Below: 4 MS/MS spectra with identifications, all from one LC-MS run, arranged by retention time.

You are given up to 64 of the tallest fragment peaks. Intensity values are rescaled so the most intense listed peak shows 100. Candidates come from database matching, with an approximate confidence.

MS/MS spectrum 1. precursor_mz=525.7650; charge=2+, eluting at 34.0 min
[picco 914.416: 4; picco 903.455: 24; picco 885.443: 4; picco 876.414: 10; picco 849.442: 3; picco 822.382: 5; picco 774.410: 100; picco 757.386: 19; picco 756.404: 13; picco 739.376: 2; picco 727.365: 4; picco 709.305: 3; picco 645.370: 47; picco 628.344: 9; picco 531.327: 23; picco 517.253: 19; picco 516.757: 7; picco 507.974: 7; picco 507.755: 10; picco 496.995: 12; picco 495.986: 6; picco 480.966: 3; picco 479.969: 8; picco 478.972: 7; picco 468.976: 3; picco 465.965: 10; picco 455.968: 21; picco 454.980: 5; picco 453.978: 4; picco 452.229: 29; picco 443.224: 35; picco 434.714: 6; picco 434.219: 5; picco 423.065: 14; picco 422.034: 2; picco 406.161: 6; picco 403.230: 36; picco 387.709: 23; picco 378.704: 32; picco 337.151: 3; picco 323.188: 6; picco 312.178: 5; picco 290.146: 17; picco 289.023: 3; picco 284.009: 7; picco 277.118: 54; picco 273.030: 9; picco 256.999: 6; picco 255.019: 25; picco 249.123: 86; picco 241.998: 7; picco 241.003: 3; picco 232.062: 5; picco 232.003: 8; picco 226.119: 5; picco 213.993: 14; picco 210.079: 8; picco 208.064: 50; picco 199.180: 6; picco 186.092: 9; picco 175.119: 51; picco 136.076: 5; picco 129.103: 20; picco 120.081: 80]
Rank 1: FEENKIDR
Conf.: firm
Fragment annotation:
175.119  y1 +R
290.146  y2 +D
403.230  y3 +I
531.327  y4 +K
645.370  y5 +N
323.188  y5(2+)
774.410  y6 +E
387.709  y6(2+)
903.455  y7 +E
452.229  y7(2+)
277.118  b2 +FE
406.161  b3 +E
876.414  b7
628.344  y5-NH3
756.404  y6-H2O
757.386  y6-NH3
378.704  y6-H2O(2+)
885.443  y7-H2O
443.224  y7-H2O(2+)
249.123  a2
516.757  parent-H2O(2+)
517.253  parent-NH3(2+)
120.081  imm(F)

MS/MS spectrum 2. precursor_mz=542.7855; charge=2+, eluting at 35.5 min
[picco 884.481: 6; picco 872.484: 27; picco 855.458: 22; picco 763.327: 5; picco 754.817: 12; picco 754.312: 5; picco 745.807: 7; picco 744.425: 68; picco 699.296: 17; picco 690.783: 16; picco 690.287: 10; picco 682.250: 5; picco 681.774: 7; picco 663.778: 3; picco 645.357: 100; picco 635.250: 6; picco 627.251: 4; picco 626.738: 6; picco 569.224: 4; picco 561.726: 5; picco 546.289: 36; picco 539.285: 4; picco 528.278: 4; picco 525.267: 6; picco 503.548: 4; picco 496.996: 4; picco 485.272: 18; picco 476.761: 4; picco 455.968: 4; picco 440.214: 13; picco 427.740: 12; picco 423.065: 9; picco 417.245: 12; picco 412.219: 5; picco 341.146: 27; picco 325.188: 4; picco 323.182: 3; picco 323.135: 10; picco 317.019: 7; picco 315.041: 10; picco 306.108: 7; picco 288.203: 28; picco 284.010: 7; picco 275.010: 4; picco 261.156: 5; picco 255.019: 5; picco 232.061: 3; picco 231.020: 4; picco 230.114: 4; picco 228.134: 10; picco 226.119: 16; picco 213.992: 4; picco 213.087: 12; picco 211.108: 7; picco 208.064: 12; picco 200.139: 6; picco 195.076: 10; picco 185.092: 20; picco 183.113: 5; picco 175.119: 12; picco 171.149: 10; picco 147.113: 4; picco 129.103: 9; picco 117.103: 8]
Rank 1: DPQVVEEIR
Conf.: firm
Fragment annotation:
175.119  y1 +R
288.203  y2 +I
417.245  y3 +E
546.289  y4 +E
645.357  y5 +V
323.182  y5(2+)
744.425  y6 +V
872.484  y7 +Q
485.272  y8(2+) +P
213.087  b2 +DP
341.146  b3 +Q
440.214  b4 +V
539.285  b5 +V
528.278  y4-H2O
855.458  y7-NH3
427.740  y7-H2O(2+)
476.761  y8-NH3(2+)
195.076  b2-H2O
323.135  b3-H2O
185.092  a2
412.219  a4
200.139  int. QV-CO
226.119  int. PQ
228.134  int. QV
325.188  int. PQV

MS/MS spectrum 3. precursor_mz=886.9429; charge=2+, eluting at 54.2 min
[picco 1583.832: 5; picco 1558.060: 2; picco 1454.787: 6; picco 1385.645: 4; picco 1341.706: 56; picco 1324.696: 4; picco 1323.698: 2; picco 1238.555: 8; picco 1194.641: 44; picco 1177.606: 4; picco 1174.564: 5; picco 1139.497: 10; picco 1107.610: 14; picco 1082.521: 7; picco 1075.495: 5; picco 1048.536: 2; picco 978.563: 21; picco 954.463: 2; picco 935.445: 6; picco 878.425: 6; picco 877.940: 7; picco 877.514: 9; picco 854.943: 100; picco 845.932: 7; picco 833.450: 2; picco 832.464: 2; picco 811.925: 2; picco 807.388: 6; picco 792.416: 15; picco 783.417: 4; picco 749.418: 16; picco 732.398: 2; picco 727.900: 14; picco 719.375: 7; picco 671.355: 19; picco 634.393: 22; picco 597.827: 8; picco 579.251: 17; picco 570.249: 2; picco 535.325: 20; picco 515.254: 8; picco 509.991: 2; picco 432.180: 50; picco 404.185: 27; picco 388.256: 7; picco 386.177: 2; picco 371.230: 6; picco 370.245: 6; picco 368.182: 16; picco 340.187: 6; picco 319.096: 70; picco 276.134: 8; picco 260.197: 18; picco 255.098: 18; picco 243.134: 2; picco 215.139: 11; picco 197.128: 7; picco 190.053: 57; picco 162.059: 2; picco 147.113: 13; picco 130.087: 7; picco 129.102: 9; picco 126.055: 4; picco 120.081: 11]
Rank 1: (ac)-M(ox)EIFSETKDVFQLK
Conf.: firm
Fragment annotation:
147.113  y1 +K
260.197  y2 +L
388.256  y3 +Q
535.325  y4 +F
634.393  y5 +V
749.418  y6 +D
877.514  y7 +K
978.563  y8 +T
1107.610  y9 +E
1194.641  y10 +S
597.827  y10(2+)
1341.706  y11 +F
671.355  y11(2+)
1454.787  y12 +I
727.900  y12(2+)
1583.832  y13 +E
792.416  y13(2+)
190.053  b1 +(ac)-M(ox)
319.096  b2 +E
432.180  b3 +I
579.251  b4 +F
1139.497  b9
570.249  b9(2+)
1238.555  b10 +V
1385.645  b11 +F
129.102  y1-H2O
130.087  y1-NH3
370.245  y3-H2O
371.230  y3-NH3
732.398  y6-NH3
1177.606  y10-NH3
1323.698  y11-H2O
1324.696  y11-NH3
783.417  y13-H2O(2+)
255.098  b2-CH4SO
368.182  b3-CH4SO
515.254  b4-CH4SO
1075.495  b9-CH4SO
1174.564  b10-CH4SO
162.059  a1
404.185  a3
854.943  parent-CH4SO(2+)
877.940  parent-H2O(2+)
878.425  parent-NH3(2+)
215.139  int. EI-CO
243.134  int. EI
276.134  int. FQ
120.081  imm(F)

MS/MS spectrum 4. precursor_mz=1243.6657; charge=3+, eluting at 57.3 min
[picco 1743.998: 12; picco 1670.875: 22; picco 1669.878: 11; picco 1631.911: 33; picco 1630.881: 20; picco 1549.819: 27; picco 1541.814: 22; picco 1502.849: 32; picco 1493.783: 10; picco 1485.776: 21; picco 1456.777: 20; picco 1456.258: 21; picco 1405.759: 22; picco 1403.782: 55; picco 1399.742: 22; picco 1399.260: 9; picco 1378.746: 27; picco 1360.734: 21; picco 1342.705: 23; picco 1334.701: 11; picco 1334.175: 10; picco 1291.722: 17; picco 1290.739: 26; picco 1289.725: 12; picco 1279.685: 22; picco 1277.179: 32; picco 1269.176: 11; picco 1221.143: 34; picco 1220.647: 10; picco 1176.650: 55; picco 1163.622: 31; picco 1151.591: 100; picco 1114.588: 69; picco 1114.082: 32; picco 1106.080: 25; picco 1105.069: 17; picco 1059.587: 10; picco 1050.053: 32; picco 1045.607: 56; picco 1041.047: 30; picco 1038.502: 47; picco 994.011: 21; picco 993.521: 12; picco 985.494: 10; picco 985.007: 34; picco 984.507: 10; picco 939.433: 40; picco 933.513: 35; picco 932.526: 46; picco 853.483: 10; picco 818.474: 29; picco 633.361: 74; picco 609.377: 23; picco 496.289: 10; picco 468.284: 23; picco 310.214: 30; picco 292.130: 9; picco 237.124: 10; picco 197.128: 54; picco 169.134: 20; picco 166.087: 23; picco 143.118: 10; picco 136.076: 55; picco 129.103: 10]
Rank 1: GIYSFSFHVIKVYQSQTIQVNLMLNGKPVISAF
Conf.: firm
Fragment annotation:
166.087  y1 +F
237.124  y2 +A
633.361  y6
818.474  y8 +GK
932.526  y9 +N
1045.607  y10 +L
1176.650  y11 +M
1289.725  y12 +L
1403.782  y13 +N
1502.849  y14 +V
1630.881  y15 +Q
1743.998  y16 +I
939.433  b8
1038.502  b9 +V
1151.591  b10 +I
1279.685  b11 +K
1378.746  b12 +V
1541.814  b13 +Y
1669.878  b14 +Q
993.521  b17(2+) +SQT
1050.053  b18(2+) +I
1114.082  b19(2+) +Q
1163.622  b20(2+) +V
1220.647  b21(2+) +N
1277.179  b22(2+) +L
1342.705  b23(2+) +M
1399.260  b24(2+) +L
1456.258  b25(2+) +N
1360.734  b12-H2O
984.507  b17-H2O(2+)
985.007  b17-NH3(2+)
1041.047  b18-H2O(2+)
1105.069  b19-H2O(2+)
1334.175  b23-NH3(2+)
143.118  a2
169.134  int. PV-CO
197.128  int. PV
292.130  int. YQ
310.214  int. PVI
468.284  int. PVISA
136.076  imm(Y)
1114.588  b19(2+) M+1
1670.875  b14 M+1

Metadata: Sample species: Homo sapiens. The technique used to fragment the peptides was HCD.